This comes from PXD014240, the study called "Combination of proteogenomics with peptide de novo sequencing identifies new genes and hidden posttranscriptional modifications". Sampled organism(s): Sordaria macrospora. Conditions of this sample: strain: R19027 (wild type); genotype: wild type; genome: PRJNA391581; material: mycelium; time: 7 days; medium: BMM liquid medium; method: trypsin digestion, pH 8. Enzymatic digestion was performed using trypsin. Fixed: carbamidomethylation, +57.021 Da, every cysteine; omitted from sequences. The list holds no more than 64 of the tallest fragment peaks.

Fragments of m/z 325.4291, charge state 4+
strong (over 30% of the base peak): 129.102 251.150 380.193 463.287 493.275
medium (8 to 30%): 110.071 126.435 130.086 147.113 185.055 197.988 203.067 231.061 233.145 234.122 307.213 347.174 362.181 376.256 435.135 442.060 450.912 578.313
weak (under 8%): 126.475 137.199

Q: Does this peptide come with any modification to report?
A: Modifications to report: none.

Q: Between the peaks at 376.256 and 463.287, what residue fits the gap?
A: The spacing of 87.031 matches serine (S), whose residue mass is 87.032.

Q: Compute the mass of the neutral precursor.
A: 1297.687 Da, found by subtracting 1.00728 from the m/z and multiplying the difference by 4.

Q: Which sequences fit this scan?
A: LHELLDDSTKK (99%)

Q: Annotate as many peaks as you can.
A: 380.193 -> b3 | 251.150 -> b2 | 129.102 -> y1-H2O | 463.287 -> y4 | 493.275 -> b4 | 578.313 -> y5 | 231.061 -> DD internal | 110.071 -> immonium H | 362.181 -> b3-H2O | 347.174 -> y6^2 | 376.256 -> y3 | 147.113 -> y1 | 203.067 -> DS internal | 130.086 -> y1-NH3 | 185.055 -> DS-H2O internal